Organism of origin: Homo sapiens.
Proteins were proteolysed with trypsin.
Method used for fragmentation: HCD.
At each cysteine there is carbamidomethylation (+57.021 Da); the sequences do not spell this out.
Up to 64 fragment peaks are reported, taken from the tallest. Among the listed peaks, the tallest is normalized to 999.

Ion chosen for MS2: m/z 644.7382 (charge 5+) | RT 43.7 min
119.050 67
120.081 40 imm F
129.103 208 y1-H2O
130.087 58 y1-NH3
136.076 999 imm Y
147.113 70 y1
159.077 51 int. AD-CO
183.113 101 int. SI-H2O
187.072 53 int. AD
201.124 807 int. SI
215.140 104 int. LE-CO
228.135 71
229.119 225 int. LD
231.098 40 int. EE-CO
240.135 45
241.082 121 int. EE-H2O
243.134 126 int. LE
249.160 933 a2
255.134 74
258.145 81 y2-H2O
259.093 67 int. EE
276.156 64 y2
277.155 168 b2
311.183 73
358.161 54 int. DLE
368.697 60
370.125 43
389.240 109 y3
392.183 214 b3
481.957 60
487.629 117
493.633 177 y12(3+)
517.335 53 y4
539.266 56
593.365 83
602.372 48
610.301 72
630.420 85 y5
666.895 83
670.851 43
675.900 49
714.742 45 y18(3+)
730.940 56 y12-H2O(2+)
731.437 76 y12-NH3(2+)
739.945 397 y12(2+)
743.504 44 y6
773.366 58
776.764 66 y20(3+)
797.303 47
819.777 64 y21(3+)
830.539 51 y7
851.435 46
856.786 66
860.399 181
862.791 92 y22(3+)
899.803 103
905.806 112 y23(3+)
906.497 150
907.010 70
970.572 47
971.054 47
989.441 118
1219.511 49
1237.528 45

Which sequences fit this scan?
YLDLEEEADTTKAFDLRQNHSILKIEK, probability 0.99